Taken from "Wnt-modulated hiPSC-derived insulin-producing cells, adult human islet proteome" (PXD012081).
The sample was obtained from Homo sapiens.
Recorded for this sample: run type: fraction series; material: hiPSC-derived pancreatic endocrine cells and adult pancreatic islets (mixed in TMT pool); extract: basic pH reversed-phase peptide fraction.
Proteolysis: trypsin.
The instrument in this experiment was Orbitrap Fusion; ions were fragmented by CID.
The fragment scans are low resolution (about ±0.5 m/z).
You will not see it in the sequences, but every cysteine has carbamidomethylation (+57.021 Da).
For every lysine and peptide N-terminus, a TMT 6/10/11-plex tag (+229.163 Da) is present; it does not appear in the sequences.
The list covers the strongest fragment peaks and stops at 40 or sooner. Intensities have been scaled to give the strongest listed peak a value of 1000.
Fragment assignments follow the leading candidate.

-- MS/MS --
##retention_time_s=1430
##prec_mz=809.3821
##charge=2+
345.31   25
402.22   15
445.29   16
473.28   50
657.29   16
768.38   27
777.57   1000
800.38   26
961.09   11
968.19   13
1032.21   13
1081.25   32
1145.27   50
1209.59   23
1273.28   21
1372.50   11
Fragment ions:
y10+: 1145.27
y12+ +GA: 1273.28
b1+ +D: 345.31
b2+ +G: 402.22
b3+ +A: 473.28
b5+ +PS: 657.29
b11+: 1372.50
a3+: 445.29
parent-H2O++: 800.38
Top candidate: DGAPSPM[Oxidation]MPNEAR
Match confidence: 50%
Could also be: DGAPSPMM[Oxidation]PNEAR (prob. 40%)
Source protein: DNA-directed RNA polymerase II subunit RPB2 (POLR2B, P30876)
Location: 102-114
Organism: Homo sapiens
Observed mass: 1616.750 Da